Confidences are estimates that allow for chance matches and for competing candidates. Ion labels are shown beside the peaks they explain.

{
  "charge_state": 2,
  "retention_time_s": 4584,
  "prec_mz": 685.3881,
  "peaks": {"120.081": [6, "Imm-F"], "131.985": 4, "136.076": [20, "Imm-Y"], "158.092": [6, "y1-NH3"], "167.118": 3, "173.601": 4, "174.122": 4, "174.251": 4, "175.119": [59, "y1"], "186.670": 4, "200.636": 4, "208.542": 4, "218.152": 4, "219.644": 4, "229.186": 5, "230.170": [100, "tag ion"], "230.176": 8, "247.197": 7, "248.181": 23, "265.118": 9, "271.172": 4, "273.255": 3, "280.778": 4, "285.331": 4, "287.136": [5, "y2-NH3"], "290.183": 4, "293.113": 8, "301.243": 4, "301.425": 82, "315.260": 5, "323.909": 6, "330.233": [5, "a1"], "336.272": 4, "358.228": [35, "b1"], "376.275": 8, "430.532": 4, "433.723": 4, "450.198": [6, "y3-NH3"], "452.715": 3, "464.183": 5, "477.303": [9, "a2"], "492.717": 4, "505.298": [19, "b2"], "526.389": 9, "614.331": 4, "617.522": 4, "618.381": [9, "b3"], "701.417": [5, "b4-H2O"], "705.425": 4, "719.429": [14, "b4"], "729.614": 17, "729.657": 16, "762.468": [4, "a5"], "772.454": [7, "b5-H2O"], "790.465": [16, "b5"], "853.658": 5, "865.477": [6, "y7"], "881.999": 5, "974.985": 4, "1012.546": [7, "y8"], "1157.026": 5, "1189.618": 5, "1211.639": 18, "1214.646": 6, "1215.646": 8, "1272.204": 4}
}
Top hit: [+229.1629]-QFLTAIYER - 99%
Modifications: a TMT 6/10/11-plex tag on the N-terminus
Elemental formula: C61[13C]4H101N14[15N]O17
Calculated mass: 1368.7604 Da
Mass error: +0.9 ppm
Intensity explained: 49%
Backbone bonds with an ion: 6 of 8
Protein match: EF-hand calcium-binding domain-containing protein 6 (Efcab6, Q6P1E8)
Precursor neutral mass: 1368.762 Da

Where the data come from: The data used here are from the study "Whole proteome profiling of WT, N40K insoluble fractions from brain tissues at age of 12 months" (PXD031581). Sample species: Mus musculus. Experimental condition: run type: fraction series; material: hippocampus; time: 12 months of age; extract: RIPA-insoluble fraction (8 M urea, 2% SDS); tmt mix: wild type and N40K transgenic; fraction: 29. Cleaved with trypsin. Peptides were fragmented with HCD and the spectra were recorded on Q Exactive HF.